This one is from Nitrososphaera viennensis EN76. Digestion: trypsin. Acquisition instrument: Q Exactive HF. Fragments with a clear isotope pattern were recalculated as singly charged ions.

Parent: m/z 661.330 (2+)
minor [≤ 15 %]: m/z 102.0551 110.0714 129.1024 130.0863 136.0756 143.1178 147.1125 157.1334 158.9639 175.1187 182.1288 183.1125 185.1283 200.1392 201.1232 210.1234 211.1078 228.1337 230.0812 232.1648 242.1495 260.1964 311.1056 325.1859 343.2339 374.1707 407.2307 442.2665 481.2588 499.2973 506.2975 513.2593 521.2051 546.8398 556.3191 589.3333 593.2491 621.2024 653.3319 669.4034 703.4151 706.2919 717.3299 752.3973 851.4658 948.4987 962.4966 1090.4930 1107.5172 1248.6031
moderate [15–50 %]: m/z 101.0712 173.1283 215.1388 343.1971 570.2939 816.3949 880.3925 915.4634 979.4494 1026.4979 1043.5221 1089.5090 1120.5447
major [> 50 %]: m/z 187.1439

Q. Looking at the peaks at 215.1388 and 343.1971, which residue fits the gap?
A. For a gap of 128.0583, the match is glutamine (Q), with residue mass 128.0586.

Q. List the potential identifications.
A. TLQVYM[Oxidation]YM[Oxidation]IK
How sure: confident, 99%

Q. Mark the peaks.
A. immonium Q 101.0712, y1-H2O 129.1024, y1-NH3 130.0863, immonium Y 136.0756, y1 147.1125, a2 187.1439, internal-QV-CO 200.1392, b2 215.1388, internal-QV 228.1337, internal-LQ 242.1495, y2 260.1964, internal-YM[Oxidation] 311.1056, b3-H2O 325.1859, b3 343.1971, y3-CH4SO 343.2339, y3 407.2307, b4 442.2665, y4-CH4SO 506.2975, y4 570.2939, internal-YM[Oxidation]YM[Oxidation] 621.2024, y5-CH4SO 653.3319, y5 717.3299, y6-CH4SO 816.3949, y6 880.3925, y7-CH4SO 915.4634, y8-CH4SO 1043.5221, y8-NH3 1090.4930, y8 1107.5172

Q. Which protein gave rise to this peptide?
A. Regulatory protein, ArsR (NVIE_004970, A0A060HN93), residues 23 to 32.

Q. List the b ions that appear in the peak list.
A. b2, b3 and b4.

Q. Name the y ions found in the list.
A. y1, y2, y3, y4, y5, y6 and y8.